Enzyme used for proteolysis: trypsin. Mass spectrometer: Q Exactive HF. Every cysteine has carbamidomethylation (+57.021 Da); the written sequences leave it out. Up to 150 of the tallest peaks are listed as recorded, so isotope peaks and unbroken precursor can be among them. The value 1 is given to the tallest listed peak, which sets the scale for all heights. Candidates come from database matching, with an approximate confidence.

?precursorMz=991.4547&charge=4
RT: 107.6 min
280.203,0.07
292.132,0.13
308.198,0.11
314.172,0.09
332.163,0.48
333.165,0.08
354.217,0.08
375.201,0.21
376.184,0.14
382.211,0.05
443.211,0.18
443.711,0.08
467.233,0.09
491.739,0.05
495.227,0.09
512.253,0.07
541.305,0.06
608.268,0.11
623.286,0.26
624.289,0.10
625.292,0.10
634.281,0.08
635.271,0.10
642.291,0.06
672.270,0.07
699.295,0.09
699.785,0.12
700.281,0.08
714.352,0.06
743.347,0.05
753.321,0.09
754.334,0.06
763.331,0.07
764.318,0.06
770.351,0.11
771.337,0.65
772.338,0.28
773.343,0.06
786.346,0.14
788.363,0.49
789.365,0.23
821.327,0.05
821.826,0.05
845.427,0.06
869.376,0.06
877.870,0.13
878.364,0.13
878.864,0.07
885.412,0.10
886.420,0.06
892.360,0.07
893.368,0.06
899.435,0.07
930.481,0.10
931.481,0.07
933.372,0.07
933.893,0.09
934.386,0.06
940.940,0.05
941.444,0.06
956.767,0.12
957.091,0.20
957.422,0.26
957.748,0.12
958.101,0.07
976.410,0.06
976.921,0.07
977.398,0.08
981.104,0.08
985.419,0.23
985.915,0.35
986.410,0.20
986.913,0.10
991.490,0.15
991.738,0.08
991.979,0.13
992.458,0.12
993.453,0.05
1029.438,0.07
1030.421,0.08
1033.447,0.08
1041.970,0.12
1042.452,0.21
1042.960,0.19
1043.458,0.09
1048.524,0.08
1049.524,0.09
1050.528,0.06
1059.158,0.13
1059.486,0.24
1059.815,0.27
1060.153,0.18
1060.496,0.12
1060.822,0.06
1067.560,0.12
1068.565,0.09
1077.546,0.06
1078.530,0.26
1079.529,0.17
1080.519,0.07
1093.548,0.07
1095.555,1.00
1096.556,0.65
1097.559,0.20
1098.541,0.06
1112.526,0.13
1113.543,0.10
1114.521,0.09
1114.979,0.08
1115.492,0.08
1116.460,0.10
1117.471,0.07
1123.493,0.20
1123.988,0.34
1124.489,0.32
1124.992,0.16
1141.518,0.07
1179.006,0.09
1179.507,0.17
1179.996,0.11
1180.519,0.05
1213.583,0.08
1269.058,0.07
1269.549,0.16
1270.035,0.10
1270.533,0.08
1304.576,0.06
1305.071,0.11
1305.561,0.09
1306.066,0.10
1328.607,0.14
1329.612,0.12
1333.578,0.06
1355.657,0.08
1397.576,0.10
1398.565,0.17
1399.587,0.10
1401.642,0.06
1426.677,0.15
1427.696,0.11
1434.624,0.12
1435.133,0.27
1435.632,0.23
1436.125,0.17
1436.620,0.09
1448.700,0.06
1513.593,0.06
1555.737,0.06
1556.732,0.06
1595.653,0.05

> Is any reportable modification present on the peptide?
No, there is none to report.

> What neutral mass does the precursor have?
The value is 3961.790 Da, the product of (m/z − 1.00728) and 4.

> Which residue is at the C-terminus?
That is lysine (K).

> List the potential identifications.
GPAGVENYPPIPYAYQYLSQLEDGSHSHEESGDGNGK
Estimated probability: 0.99

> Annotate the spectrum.
y4: 375.20
y7: 634.28
y8: 763.33
y9: 892.36
y10: 1029.44
y11: 1116.46
y14: 1397.58
y14^2: 699.30
y16^2: 821.33
y17^2: 877.87
y19^2: 985.42
y20^2: 1041.97
y21^2: 1123.49
y23^2: 1269.06
y24^2: 1304.58
y26^2: 1434.62
y26^3: 956.77
y29^3: 1059.16
b5: 382.21
b8: 788.36
b9: 885.41
b11: 1095.56
b13: 1355.66
b14: 1426.68
y18-NH3^2: 933.37
y19-H2O^2: 976.41
y19-NH3^2: 976.92
y20-NH3^2: 1033.45
y21-NH3^2: 1114.98
y22-NH3^2: 1179.01
b7-NH3: 608.27
b8-H2O: 770.35
b8-NH3: 771.34
b11-H2O: 1077.55
b11-NH3: 1078.53
a5: 354.22
a11: 1067.56
YQ internal: 292.13
PPI internal: 308.20
PYA internal: 332.16
PYAY internal: 495.23
PYAYQ internal: 623.29
PYAYQY internal: 786.35
PYA internal+i: 333.17
PYAYQ internal+i: 624.29
b8-NH3+i: 772.34
b8-NH3+2i: 773.34
b8+i: 789.37
y16^2+i: 821.83
y17^2+i: 878.36
y17^2+2i: 878.86
b9+i: 886.42
y9+i: 893.37
y19^2+i: 985.92
y19^2+2i: 986.41
y19^2+3i: 986.91
y29^3+i: 1059.49
y29^3+2i: 1059.82
y29^3+3i: 1060.15
a11+i: 1068.57
b11-NH3+i: 1079.53
b11+i: 1096.56
b11+2i: 1097.56
y11+i: 1117.47
y21^2+i: 1123.99
y21^2+2i: 1124.49
y21^2+3i: 1124.99
y22-NH3^2+i: 1179.51
y23^2+i: 1269.55
y24^2+i: 1305.07
y24^2+2i: 1305.56
y24^2+3i: 1306.07
y26^2+i: 1435.13
y26^2+2i: 1435.63
y26^2+3i: 1436.13

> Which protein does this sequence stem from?
Cuticular protein, putative (IscW_ISCW017291, B7PA49, Ixodes scapularis), residues 8 to 44.

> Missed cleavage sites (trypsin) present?
No, none.

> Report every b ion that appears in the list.
b5, b8, b9, b11, b13 and b14.